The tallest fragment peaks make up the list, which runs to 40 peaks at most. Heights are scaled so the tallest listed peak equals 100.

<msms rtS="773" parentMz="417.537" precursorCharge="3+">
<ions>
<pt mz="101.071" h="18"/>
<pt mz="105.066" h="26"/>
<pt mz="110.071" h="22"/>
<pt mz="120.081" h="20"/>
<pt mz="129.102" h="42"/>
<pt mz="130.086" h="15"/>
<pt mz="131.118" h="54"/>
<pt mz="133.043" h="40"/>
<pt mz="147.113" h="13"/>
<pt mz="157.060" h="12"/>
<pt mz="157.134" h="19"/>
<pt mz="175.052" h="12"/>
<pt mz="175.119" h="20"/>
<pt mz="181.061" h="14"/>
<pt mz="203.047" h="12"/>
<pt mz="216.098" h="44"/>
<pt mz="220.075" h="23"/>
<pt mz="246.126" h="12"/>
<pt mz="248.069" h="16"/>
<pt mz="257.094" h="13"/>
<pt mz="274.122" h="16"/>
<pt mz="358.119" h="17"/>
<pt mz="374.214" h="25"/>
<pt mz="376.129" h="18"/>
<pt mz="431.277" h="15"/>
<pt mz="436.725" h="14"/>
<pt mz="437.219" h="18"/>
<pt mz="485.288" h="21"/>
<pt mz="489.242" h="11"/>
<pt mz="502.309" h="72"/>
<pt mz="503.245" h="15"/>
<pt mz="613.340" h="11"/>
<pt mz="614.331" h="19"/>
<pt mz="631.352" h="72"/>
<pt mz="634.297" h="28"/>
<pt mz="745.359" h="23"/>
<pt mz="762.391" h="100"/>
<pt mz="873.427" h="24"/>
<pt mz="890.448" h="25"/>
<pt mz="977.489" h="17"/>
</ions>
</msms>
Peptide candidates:
#1 LC[+57.0215]SQMEARQK | 99%
Modifications: carbamidomethylation on C2
Elemental formula: C49H87N17O17S2
Residues whose order the peaks leave open: L1-C2, R8-Q9
Interpreted peaks: 101.071 -> imm. Q; 129.102 -> y1-H2O; 130.086 -> y1-NH3; 133.043 -> imm. C(cam); 147.113 -> y1; 216.098 -> internal SQ; 220.075 -> internal C[+57.0215]S-CO; 246.126 -> a2; 248.069 -> internal C[+57.0215]S; 274.122 -> b2; 358.119 -> internal C[+57.0215]SQ-H2O; 376.129 -> internal C[+57.0215]SQ; 431.277 -> y3; 436.725 -> y7-H2O 2+; 437.219 -> y7-NH3 2+; 485.288 -> y4-NH3; 489.242 -> y8 2+; 502.309 -> y4; 613.340 -> y5-H2O; 614.331 -> y5-NH3; 631.352 -> y5; 745.359 -> y6-NH3; 762.391 -> y6; 873.427 -> y7-NH3; 890.448 -> y7; 977.489 -> y8

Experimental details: Sample conditions: run type: standard. Precursor fragmentation: HCD. Sample: chemically synthesised peptides.